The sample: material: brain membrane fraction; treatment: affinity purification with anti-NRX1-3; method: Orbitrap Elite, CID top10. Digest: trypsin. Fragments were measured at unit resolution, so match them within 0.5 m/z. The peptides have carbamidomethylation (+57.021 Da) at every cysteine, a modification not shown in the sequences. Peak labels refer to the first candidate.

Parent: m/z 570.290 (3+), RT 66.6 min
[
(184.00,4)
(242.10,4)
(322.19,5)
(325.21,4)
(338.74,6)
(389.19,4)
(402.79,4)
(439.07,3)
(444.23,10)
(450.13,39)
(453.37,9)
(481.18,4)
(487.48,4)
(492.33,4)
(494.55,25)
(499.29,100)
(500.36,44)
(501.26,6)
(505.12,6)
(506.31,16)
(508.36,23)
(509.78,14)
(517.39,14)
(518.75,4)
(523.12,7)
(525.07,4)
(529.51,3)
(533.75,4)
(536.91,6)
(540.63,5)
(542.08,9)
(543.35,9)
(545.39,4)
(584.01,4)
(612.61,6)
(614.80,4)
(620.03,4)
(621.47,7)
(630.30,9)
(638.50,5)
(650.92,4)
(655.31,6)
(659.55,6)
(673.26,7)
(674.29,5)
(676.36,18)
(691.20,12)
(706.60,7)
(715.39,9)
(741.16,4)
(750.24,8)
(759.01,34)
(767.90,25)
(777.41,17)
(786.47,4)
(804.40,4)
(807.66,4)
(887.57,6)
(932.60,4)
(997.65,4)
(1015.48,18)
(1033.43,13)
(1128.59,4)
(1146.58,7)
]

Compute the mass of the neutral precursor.
Evaluating 3 × (m/z − 1.00728) gives 1707.848 Da.

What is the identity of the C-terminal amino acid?
Arginine, symbol R.

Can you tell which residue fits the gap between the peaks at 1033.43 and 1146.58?
The difference is 113.15, which corresponds to leucine or isoleucine (L/I), residue mass 113.08.

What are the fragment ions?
{"322.19": "y2", "450.13": "y3", "676.36": "y5", "338.74": "y5++", "777.41": "y6", "389.19": "y6++", "453.37": "y7++", "509.78": "y8++", "505.12": "b5", "691.20": "b7", "804.40": "b8", "402.79": "b8++", "1033.43": "b10", "517.39": "b10++", "1146.58": "b11", "630.30": "b12++", "444.23": "y7-H2O++", "715.39": "y12-H2O++", "673.26": "b7-H2O", "1015.48": "b10-H2O", "508.36": "b10-H2O++", "759.01": "b14-H2O++ or y13-H2O++", "767.90": "y13++ or b14++"}

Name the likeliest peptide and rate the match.
SSSENSVLQTLLQM[Oxidation]R
Estimated confidence: very high, 99%
Lower-ranked matches: none found